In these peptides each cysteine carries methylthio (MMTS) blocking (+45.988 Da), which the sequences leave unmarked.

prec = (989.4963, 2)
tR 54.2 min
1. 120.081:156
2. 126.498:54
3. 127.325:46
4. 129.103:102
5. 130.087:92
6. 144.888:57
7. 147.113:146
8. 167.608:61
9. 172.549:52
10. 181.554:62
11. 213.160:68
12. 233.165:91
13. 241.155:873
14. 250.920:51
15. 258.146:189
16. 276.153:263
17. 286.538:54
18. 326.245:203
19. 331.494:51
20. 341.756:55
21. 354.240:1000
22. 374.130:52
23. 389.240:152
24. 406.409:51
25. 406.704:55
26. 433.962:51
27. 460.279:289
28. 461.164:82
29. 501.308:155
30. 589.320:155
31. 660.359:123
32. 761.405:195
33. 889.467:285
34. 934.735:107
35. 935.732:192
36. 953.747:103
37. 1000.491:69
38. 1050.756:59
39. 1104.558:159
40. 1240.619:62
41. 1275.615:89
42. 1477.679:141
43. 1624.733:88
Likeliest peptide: (+27.99)-VLLFSDGNSQGATAEAIEK
Estimated probability: 85%
Competing matches: n/a
Formula: C85H136N22O32
Calculated mass: 1976.9691 Da
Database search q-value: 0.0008
Neutral mass: 1976.978 Da
Order not fixed by the main ion series: V1-L2, S5-D6, G7-N8, S9-Q10, G11-A12
Fragment annotation:
1. 120.081:156 (imm. F)
2. 126.498:54 (?)
3. 127.325:46 (?)
4. 129.103:102 (y1-H2O)
5. 130.087:92 (y1-NH3)
6. 144.888:57 (?)
7. 147.113:146 (y1)
8. 167.608:61 (?)
9. 172.549:52 (?)
10. 181.554:62 (?)
11. 213.160:68 (a2)
12. 233.165:91 (?)
13. 241.155:873 (b2)
14. 250.920:51 (?)
15. 258.146:189 (y2-H2O)
16. 276.153:263 (y2)
17. 286.538:54 (?)
18. 326.245:203 (a3)
19. 331.494:51 (?)
20. 341.756:55 (?)
21. 354.240:1000 (b3)
22. 374.130:52 (int. SDGN)
23. 389.240:152 (y3)
24. 406.409:51 (?)
25. 406.704:55 (?)
26. 433.962:51 (?)
27. 460.279:289 (y4)
28. 461.164:82 (?)
29. 501.308:155 (b4)
30. 589.320:155 (y5)
31. 660.359:123 (y6)
32. 761.405:195 (y7)
33. 889.467:285 (y9)
34. 934.735:107 (?)
35. 935.732:192 (?)
36. 953.747:103 (?)
37. 1000.491:69 (y10-NH3)
38. 1050.756:59 (?)
39. 1104.558:159 (y11)
40. 1240.619:62 (?)
41. 1275.615:89 (y13)
42. 1477.679:141 (y15)
43. 1624.733:88 (?)

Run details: Source species: Mus musculus. The peptides result from digestion with trypsin. Instrument: Q Exactive HF-X.